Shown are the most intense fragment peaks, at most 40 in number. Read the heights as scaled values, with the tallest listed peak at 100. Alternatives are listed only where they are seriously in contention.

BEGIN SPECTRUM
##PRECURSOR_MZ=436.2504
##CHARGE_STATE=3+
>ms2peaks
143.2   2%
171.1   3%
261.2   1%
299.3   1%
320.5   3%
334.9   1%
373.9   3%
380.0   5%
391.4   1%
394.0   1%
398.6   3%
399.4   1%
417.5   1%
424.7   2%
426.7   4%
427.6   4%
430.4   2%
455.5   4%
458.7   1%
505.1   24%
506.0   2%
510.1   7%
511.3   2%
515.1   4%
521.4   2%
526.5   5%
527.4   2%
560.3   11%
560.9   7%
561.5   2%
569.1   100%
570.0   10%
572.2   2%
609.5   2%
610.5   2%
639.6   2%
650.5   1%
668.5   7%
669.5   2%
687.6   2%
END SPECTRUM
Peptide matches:
* GLQVLFTDGTKK (0.90)
Modified residues: none; Chemical formula: C59H99N15O18; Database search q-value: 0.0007; Residues the ladder does not order: G1-L2, F6-K12
Peak annotations:
143.2  a(2)
171.1  b(2)
398.6  y(7)^2
455.5  y(8)^2
505.1  y(9)^2
560.3  y(10)-H2O^2 or y(10)-NH3^2
569.1  y(10)^2

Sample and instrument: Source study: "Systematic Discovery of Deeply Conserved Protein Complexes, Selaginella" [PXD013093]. The origin of the sample is Selaginella moellendorffii. The sample: run type: fraction series; material: green tissue; extract: native protein extract, size exclusion chromatography; fraction: SEC fraction 26. The proteins had been digested by trypsin. Instrument = Orbitrap Fusion Lumos. MS2 resolution: low (0.5 m/z tolerance).